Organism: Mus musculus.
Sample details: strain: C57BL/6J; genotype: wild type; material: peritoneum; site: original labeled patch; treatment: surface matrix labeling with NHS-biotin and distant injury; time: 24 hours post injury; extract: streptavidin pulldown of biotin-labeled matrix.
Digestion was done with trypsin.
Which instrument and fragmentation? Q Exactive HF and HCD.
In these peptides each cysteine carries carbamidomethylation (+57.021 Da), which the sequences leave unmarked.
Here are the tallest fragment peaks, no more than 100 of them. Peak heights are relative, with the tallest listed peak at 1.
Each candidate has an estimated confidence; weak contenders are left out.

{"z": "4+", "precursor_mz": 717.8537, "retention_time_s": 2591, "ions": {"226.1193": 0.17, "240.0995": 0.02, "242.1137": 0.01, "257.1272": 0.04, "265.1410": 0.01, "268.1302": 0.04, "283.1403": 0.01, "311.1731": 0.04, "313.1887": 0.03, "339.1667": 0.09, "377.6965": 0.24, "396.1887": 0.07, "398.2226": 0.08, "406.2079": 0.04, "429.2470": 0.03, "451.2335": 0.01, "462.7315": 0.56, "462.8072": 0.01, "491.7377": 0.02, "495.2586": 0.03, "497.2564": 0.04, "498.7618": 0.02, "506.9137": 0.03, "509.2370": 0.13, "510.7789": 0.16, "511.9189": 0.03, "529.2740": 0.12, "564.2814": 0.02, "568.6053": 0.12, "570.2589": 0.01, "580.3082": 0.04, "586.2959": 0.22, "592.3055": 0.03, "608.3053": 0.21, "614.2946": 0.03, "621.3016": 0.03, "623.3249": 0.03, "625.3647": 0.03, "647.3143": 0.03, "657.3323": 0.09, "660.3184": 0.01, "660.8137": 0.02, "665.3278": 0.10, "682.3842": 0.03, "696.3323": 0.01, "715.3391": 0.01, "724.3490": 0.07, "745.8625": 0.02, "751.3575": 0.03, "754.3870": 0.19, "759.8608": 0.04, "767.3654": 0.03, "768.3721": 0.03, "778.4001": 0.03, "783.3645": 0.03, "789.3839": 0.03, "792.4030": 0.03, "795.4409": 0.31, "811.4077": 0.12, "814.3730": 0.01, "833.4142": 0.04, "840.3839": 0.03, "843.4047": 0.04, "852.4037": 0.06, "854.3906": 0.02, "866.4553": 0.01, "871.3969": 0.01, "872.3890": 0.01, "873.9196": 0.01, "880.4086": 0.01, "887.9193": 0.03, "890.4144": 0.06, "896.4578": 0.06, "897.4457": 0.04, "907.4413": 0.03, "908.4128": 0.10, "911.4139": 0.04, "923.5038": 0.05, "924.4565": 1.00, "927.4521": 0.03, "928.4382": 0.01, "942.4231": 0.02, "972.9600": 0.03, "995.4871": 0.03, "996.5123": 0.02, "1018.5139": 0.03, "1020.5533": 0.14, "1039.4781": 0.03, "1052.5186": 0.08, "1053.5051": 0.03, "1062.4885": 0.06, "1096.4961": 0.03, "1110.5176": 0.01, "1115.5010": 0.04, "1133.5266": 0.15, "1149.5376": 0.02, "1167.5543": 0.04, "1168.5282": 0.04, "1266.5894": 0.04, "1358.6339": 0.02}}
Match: no peptide assigned
Measured neutral mass: 2867.386 Da